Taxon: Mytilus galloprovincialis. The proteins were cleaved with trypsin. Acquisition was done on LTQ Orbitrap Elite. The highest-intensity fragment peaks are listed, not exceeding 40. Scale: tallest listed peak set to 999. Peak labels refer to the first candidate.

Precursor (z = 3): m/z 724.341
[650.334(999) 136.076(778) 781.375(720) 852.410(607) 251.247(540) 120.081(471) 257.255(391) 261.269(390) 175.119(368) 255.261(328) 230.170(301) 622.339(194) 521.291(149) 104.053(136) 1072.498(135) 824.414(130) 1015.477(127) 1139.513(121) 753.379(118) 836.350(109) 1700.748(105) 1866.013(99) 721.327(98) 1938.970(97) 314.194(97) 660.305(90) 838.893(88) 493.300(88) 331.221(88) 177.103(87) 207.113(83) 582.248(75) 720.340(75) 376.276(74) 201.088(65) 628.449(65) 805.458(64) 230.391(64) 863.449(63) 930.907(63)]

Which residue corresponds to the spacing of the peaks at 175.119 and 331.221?
Here the gap is 156.102, a match for arginine (R) with its residue mass of 156.101.

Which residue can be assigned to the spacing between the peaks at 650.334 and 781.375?
With a residue mass of 131.040, methionine (M) matches the gap of 131.041.

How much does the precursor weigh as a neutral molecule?
Using (m/z − 1.00728) × 3, the mass is 2170.001 Da.

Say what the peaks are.
y1 +R 175.119, y2 +R 331.221, y10++ 660.305, b3 +[TMT6plex]-YGA 521.291, b4 +E 650.334, b5 +M 781.375, b6 +A 852.410, b7 +Y 1015.477, b8 +G 1072.498, y2-NH3 314.194, y5-H2O 720.340, y5-NH3 721.327, y6-NH3 836.350, y9-NH3 1139.513, a3 493.300, a4 622.339, a5 753.379, a6 824.414, int AE 201.088, imm(M) 104.053, imm(F) 120.081, imm(Y) 136.076, intact tag 230.170

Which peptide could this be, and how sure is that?
[TMT6plex]-YGAEMAYGFVDYEDRR
Estimated confidence: very strong

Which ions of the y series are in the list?
y1, y2 and y10.